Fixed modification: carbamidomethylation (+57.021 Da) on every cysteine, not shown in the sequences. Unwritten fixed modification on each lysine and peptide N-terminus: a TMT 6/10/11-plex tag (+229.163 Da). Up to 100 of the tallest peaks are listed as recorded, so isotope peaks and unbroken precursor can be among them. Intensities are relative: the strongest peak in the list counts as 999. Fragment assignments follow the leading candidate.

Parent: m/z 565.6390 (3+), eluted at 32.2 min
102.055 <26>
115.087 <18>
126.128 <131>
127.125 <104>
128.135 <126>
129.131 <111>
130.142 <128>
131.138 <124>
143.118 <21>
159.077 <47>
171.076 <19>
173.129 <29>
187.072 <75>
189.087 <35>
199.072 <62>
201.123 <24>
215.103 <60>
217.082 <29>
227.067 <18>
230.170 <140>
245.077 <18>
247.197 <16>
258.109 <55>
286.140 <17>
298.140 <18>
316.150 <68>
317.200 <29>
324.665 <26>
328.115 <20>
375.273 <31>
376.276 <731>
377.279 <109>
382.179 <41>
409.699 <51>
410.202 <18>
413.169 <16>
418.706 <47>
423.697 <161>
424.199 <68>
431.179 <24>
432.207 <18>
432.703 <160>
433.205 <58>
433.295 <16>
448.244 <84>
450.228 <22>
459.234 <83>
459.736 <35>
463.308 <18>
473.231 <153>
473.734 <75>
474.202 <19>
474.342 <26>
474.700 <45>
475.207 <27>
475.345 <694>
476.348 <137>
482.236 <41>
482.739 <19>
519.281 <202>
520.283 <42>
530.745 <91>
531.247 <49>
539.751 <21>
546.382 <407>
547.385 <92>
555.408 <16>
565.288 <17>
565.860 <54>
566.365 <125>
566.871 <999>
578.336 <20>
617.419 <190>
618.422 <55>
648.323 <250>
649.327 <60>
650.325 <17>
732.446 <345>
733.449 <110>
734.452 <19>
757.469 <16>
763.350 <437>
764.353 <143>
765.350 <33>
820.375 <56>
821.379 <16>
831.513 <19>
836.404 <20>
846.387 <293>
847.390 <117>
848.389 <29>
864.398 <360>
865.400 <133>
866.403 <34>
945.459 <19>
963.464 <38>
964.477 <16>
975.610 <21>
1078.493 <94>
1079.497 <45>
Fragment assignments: y1+ +K (376.276); y2+ +V (475.345); y3+ +A (546.382); y4+ +A (617.419); y5+ +D (732.446); y6+ +V (831.513); b1+ +S (317.200); b2+ +M (448.244); b3+ +A (519.281); b4+ +E (648.323); b5+ +D (763.350); b6+ +T (864.398); b7+ +V (963.464); b8+ +D (1078.493); b6-H2O+ (846.387); b7-H2O+ (945.459); a6+ (836.404); internal DA-CO (159.077); internal TV-CO (173.129); internal DA (187.072); internal DT-CO (189.087); internal DT-H2O (199.072); internal TV (201.123); internal VD (215.103); internal DT (217.082); internal ED-H2O (227.067); internal ED (245.077); internal DAA (258.109); internal VDA (286.140); internal DTV-H2O (298.140); internal DTV (316.150); internal DTVD (431.179); imm. E (102.055); whole tag (230.170); tag reporter (126.128); tag reporter (127.125); tag reporter (128.135); tag reporter (129.131); tag reporter (130.142); tag reporter (131.138); y1+ 13C (377.279); y2+ 13C (476.348); b3+ 13C (520.283); y3+ 13C (547.385); y4+ 13C (618.422); b4+ 13C (649.327); b4+ 13C2 (650.325); y5+ 13C (733.449); y5+ 13C2 (734.452); b5+ 13C (764.353); b5+ 13C2 (765.350); b6-H2O+ 13C (847.390); b6-H2O+ 13C2 (848.389); b6+ 13C (865.400); b6+ 13C2 (866.403); b8+ 13C (1079.497)
Potential peptides:
1. SMAEDTVDAAVK: 99%
PTMs: only the fixed ones
Formula: C66[13C]8H125N15[15N]2O25S
Bonds covered: 11 of 11
Taxon: Mus musculus
Order not fixed by the main ion series: none

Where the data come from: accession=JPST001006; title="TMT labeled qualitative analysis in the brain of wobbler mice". Species: Mus musculus. The study compares brain proteomes of wobbler mice, a model of amyotrophic lateral sclerosis (ALS), with wild-type littermates. Samples were TMT-labelled, pooled and fractionated at high pH; each run is one fraction of the pooled mixture. Brain proteins digested, TMT-labelled, pooled, high-pH reversed-phase fractionated; LC-MS/MS on Q Exactive. Experimental condition: material: brain; tmt mix: wobbler and wild type; fraction: 5. Digestion enzyme: trypsin. The instrument in this experiment was Q Exactive.